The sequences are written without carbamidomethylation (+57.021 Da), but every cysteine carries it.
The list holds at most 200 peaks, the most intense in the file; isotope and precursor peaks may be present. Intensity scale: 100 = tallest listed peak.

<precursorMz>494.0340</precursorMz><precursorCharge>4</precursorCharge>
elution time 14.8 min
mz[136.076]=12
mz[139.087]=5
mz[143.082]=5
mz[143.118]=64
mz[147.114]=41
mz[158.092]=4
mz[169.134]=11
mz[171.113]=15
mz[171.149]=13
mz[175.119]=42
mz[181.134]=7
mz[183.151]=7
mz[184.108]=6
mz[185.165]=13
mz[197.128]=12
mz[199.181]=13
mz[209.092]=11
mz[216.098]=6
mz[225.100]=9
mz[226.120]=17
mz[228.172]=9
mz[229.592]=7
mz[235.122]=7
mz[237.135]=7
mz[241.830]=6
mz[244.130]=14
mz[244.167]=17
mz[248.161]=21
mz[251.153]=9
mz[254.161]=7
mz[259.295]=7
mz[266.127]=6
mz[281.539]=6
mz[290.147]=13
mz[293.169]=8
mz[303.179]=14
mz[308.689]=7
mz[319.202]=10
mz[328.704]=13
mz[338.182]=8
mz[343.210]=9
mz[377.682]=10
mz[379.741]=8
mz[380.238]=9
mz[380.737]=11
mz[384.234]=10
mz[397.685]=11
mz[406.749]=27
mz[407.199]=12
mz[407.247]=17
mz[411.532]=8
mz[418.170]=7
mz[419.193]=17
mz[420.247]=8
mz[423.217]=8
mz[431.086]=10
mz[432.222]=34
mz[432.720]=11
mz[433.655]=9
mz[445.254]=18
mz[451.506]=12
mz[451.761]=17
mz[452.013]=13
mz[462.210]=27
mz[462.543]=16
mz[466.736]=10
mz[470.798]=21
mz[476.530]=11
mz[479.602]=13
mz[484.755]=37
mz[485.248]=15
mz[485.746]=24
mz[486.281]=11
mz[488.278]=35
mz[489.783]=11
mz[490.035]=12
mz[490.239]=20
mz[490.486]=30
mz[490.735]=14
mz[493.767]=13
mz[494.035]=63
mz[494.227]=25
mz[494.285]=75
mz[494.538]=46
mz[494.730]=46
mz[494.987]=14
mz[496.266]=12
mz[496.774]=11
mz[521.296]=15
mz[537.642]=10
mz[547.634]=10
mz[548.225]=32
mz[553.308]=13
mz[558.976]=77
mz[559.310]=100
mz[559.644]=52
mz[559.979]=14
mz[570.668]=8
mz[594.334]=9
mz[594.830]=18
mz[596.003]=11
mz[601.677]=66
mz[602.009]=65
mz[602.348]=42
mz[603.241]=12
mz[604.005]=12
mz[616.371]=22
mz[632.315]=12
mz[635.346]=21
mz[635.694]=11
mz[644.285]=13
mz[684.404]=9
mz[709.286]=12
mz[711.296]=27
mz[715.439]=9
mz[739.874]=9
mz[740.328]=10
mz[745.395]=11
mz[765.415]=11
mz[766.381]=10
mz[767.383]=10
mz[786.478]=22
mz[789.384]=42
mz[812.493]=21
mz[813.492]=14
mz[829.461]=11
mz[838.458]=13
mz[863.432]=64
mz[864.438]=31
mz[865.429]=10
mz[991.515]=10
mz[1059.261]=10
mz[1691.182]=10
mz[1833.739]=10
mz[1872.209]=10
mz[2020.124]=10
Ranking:
- AVKPRPHPVKPMNTTATK (confident, 99%)
Mass error: +1.4 ppm; Intensity explained: 46%; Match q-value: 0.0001; From protein: Rab11 family-interacting protein 1 (Rab11fip1, Q9D620); Order not fixed by the main ion series: A1-V2, P4-H7, P8-V9
Ion assignments:
143.12  a2
147.11  y1
171.11  b2
248.16  y2
319.20  y3
420.25  y4
423.22  y8-H2O^2+
432.22  y8^2+
432.72  y8^2+ isotope
451.51  y16^4+
451.76  y16^4+ isotope
452.01  y16^4+ 2nd isotope
488.28  int. PRPH
489.78  p-NH3^4+
490.04  p-NH3^4+ isotope
494.04  p^4+
494.29  p^4+ isotope
494.54  p^4+ 2nd isotope
496.27  y9^2+
521.30  y5
558.98  y15^3+
559.31  y15^3+ isotope
559.64  y15^3+ 2nd isotope
559.98  y15^3+ 3rd isotope
594.33  y11^2+
601.68  y16^3+
602.01  y16^3+ isotope
602.35  y16^3+ 2nd isotope
635.35  y6
766.38  y7
767.38  y7 isotope
786.48  b7
829.46  y15-NH3^2+
863.43  y8
864.44  y8 isotope
991.52  y9

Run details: The sample was sourced from Mus musculus. The sample: strain: B16F10; material: cells; genotype: stable expression of TurboID-MFN2; extract: streptavidin pull-down of biotinylated proteins. Protease: trypsin. Which instrument and fragmentation? Q Exactive and HCD.